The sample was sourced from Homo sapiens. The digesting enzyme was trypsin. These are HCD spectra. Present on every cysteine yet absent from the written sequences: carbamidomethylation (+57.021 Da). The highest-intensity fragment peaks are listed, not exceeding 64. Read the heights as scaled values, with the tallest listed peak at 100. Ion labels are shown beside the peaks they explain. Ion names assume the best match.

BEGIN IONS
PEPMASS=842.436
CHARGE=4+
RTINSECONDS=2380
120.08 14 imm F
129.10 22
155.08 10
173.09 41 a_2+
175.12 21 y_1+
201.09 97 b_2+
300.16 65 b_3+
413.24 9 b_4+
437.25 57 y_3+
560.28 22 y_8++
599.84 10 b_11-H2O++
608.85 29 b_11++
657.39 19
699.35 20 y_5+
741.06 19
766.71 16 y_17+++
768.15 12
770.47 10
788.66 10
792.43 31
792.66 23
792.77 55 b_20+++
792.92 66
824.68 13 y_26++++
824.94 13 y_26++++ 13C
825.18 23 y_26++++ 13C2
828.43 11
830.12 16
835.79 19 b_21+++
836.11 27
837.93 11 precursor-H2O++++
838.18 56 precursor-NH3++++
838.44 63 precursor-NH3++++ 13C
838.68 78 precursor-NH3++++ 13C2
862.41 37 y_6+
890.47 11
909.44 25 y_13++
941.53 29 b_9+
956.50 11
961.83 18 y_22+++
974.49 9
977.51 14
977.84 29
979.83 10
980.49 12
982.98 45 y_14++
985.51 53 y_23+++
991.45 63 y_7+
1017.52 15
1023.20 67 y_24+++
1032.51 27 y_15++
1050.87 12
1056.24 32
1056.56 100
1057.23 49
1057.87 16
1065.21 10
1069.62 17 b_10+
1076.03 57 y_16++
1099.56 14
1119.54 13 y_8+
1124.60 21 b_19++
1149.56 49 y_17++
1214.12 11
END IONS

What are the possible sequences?
AEVIAGRMLKFSVFYRNQHKEYFDYVR (prob. 0.99)